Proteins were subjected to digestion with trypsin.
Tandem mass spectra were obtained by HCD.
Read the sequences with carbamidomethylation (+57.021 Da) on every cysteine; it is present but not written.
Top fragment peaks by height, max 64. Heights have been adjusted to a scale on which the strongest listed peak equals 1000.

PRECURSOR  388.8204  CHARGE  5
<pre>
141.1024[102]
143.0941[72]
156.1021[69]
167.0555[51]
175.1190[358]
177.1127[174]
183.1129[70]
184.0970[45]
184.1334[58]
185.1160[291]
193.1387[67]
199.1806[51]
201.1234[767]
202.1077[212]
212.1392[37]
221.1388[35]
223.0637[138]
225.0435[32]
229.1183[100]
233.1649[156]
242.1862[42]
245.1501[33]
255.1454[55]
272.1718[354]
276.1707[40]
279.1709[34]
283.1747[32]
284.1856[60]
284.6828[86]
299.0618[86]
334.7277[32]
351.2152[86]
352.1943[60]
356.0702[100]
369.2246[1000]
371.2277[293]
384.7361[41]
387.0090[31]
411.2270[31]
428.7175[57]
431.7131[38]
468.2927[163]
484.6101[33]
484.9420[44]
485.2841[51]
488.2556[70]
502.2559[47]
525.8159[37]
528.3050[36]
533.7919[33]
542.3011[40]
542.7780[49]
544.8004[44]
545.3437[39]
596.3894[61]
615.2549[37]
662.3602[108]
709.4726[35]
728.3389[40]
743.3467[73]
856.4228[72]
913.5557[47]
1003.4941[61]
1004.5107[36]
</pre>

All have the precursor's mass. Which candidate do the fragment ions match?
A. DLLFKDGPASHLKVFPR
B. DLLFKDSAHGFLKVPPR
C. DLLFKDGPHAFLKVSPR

Best fit: B

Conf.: near certain
Annotated peaks: {"175.1190": "y1+", "272.1718": "y2+", "369.2246": "y3+", "185.1160": "y3++", "468.2927": "y4+", "596.3894": "y5+", "709.4726": "y6+", "913.5557": "y8+", "525.8159": "y9++", "662.3602": "y12++", "484.6101": "y13+++", "229.1183": "b2+", "542.7780": "b10++", "255.1454": "y2-NH3+", "351.2152": "y3-H2O+", "352.1943": "y3-NH3+", "201.1234": "a2+", "242.1862": "internal LK", "276.1707": "internal FK", "484.9420": "y13+++ isotope"}